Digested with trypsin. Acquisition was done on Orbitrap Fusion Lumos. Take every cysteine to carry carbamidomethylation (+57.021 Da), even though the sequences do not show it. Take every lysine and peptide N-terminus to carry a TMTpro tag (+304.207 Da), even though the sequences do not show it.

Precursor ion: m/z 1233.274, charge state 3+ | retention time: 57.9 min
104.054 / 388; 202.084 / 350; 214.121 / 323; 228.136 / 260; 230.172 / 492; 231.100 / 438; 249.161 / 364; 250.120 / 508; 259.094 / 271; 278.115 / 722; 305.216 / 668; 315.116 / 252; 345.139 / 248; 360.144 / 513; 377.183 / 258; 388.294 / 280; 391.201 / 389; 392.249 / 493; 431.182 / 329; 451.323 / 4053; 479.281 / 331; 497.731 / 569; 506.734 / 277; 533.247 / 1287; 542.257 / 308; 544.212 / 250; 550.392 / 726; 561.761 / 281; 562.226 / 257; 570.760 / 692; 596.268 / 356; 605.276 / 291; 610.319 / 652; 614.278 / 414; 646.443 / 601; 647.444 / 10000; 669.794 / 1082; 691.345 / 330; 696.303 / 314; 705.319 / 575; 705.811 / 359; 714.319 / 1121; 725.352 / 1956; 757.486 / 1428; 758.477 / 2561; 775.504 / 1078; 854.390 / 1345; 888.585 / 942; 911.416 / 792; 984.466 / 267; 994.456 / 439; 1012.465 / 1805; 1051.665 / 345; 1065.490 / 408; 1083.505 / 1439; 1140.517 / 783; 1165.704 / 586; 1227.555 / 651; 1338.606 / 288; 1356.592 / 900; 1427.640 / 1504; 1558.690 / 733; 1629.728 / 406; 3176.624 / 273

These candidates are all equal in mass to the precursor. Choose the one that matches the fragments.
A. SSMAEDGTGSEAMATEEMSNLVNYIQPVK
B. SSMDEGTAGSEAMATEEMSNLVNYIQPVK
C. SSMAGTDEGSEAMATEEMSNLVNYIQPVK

B: SSMDEGTAGSEAMATEEMSNLVNYIQPVK. Compare the matched b and y ions: 17 for A, 21 for B and 17 for C.

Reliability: confident, 99%
Fragment assignments: imm(M) = 104.054 | internal SN = 202.084 | internal VN = 214.121 | internal NL = 228.136 | internal TE = 231.100 | internal NY-CO = 250.120 | internal EE = 259.094 | internal NY = 278.115 | tag ion = 305.216 | internal TEE = 360.144 | internal VNY = 377.183 | internal NYI = 391.201 | b(1) = 392.249 | internal ATEE = 431.182 | y(1) = 451.323 | b(2) = 479.281 | y(2) = 550.392 | b(3) = 610.319 | y(3) = 647.444 | b(4) = 725.352 | y(4)-NH3 = 758.477 | y(4) = 775.504 | b(5) = 854.390 | y(5) = 888.585 | b(6) = 911.416 | a(7) = 984.466 | b(7)-H2O = 994.456 | b(7) = 1012.465 | y(6) = 1051.665 | b(8)-H2O = 1065.490 | b(8) = 1083.505 | b(9) = 1140.517 | y(7) = 1165.704 | b(10) = 1227.555 | b(11)-H2O = 1338.606 | b(11) = 1356.592 | b(12) = 1427.640 | b(13) = 1558.690 | b(14) = 1629.728